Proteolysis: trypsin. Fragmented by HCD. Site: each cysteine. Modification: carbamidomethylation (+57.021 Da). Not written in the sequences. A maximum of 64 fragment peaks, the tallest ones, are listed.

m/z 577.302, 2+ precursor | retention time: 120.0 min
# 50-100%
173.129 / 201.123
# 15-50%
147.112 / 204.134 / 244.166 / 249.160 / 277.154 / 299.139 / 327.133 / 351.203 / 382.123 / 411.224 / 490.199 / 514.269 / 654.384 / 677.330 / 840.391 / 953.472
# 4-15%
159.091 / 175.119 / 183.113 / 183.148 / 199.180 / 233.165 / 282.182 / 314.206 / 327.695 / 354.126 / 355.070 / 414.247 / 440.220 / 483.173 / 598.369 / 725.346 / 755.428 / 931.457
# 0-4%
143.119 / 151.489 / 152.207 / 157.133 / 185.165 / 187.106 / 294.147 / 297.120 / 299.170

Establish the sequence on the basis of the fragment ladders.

Precursor at m/z 577.302 and 2+, hence neutral mass 1152.589 Da.

y fragments, read from the C-terminus, starting with one water and one proton (19.018):
y1 147.112: +128.094 = K
y2 204.134: +57.022 = G
y3 351.203: +147.069 = F
y4 514.269: +163.066 = Y
y5 677.330: +163.061 = Y
y6 840.391: +163.061 = Y
y7 953.472: +113.081 = L/I
What is left from the last y ion to MH+: 200.12 = tentatively L/I + S, or T + V, order unknown

b-ion ladder, read starting at the N-terminus, from a single proton (1.007):
b2 201.123: +200.116 = tentatively L/I + S, or T + V, order unknown
b3 314.206: +113.083 = L/I

So far the sequence reads {200.116}LYYYFGK, with masses in place of the unread parts. Leu and Ile weigh the same, so both are written L.

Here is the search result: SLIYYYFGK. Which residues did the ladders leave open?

200.116: SL, 200.116 by calculation
Calculated mass 1152.586 Da; observed 1152.589 Da.

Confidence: 99%
Labelled peaks: 147.11 is y1 +K, 204.13 is y2 +G, 351.20 is y3 +F, 514.27 is y4 +Y, 677.33 is y5 +Y, 840.39 is y6 +Y, 953.47 is y7 +I, 201.12 is b2 +SL, 314.21 is b3 +I, 187.11 is y2-NH3, 183.11 is b2-H2O, 173.13 is a2, 249.16 is int IY-CO, 277.15 is int IY, 299.14 is int YY-CO, 327.13 is int YY, 440.22 is int IYY, 490.20 is int YYY